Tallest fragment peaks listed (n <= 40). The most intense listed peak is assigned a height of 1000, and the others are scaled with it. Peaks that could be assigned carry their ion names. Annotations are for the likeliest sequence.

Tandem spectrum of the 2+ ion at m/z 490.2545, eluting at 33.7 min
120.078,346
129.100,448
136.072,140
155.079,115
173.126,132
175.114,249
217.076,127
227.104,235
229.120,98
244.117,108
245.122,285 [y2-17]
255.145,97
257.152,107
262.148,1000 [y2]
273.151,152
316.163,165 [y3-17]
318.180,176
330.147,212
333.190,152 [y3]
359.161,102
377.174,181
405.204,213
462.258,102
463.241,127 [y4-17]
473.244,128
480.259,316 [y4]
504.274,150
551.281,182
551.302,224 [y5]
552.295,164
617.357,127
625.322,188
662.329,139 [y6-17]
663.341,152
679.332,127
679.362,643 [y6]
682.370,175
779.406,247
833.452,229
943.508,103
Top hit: GSGVQAFASR (very high)
Modified residues: none | Chemical formula: C41H66N14O14 | Calculated mass: 978.4883 Da | Explained intensity: 36% | Backbone bonds with an ion: 5 of 9 | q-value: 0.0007 | Order not fixed by the main ion series: G1-V4, S9-R10

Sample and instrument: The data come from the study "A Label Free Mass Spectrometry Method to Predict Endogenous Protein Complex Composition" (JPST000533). Sample source (organism): Arabidopsis thaliana. The peptides result from digestion with trypsin.